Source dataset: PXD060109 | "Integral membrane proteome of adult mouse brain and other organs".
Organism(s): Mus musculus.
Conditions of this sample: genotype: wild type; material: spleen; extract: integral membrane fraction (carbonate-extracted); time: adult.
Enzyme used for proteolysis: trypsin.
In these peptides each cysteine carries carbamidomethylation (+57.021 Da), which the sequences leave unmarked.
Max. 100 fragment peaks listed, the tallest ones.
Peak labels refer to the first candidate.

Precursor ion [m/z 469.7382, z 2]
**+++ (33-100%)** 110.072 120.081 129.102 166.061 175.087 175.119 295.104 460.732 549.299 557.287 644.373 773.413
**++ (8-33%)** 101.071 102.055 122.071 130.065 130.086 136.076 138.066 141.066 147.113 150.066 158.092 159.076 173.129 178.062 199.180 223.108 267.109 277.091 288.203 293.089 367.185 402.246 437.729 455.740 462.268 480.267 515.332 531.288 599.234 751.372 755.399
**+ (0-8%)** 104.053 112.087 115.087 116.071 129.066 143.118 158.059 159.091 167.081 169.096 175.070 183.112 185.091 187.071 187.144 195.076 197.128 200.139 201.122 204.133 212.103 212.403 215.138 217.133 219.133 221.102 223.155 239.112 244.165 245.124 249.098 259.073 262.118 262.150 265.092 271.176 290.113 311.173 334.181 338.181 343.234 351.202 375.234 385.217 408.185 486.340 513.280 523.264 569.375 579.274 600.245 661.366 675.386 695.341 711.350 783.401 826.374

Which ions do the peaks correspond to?
102.055 is immonium E; 110.072 is immonium H; 112.087 is immonium R-NH3; 138.066 is a(1)+; 158.092 is y(1)-NH3+; 166.061 is b(1)+; 175.119 is y(1)+; 267.109 is a(2)+; 271.176 is y(2)-NH3+; 277.091 is b(2)-H2O+; 288.203 is y(2)+; 295.104 is b(2)+; 385.217 is y(3)-NH3+; 402.246 is y(3)+; 408.185 is b(3)+; 460.732 is precursor-H2O++; 513.280 is y(4)-H2O+; 531.288 is y(4)+; 644.373 is y(5)+; 755.399 is y(6)-H2O+; 773.413 is y(6)+

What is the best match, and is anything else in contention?
[Formyl]-HELENLR
ID confidence: 85%

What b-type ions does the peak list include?
b1, b2 and b3.